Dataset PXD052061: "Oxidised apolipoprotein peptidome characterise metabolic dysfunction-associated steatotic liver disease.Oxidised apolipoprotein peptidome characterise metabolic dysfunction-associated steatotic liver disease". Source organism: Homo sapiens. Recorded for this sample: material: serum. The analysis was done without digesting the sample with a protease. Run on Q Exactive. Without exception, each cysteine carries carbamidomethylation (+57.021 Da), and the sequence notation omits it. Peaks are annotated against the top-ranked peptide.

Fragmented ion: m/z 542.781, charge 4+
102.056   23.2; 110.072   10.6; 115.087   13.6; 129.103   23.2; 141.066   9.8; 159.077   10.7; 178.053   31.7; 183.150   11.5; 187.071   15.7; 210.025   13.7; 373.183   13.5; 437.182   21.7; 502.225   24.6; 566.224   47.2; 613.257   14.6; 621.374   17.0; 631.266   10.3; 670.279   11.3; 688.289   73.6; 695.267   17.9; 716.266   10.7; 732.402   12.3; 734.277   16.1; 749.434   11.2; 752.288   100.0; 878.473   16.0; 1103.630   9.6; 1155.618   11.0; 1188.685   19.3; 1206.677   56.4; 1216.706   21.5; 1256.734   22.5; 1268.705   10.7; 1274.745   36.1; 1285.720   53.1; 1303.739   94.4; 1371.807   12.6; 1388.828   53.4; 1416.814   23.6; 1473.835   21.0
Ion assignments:
102.056 immonium E
110.072 immonium H
159.077 int(GE-CO)
187.071 int(GE)
373.183 y3-CH4SO
437.182 y3
502.225 y4-CH4SO
566.224 y4
621.374 b5
631.266 y5-CH4SO
688.289 y6-CH4SO
695.267 y5
732.402 b6-NH3
734.277 y6-H2O
749.434 b6
752.288 y6
878.473 b7
1188.685 b10-H2O
1206.677 b10
1285.720 b11-H2O
1303.739 b11
1388.828 a12
1416.814 b12
1473.835 b13
Putative IDs:
1. KLHELQEKLSPLGEEM(ox)RD (confidence 0.99)
Modifications: oxidation on M16; Formula: C92H154N26O32S; Share of listed intensity explained: 74%; Bonds covered: 9 of 17; Protein: Apolipoprotein A-I (APOA1, P02647); Protein's organism: Homo sapiens; Observed mass: 2167.095 Da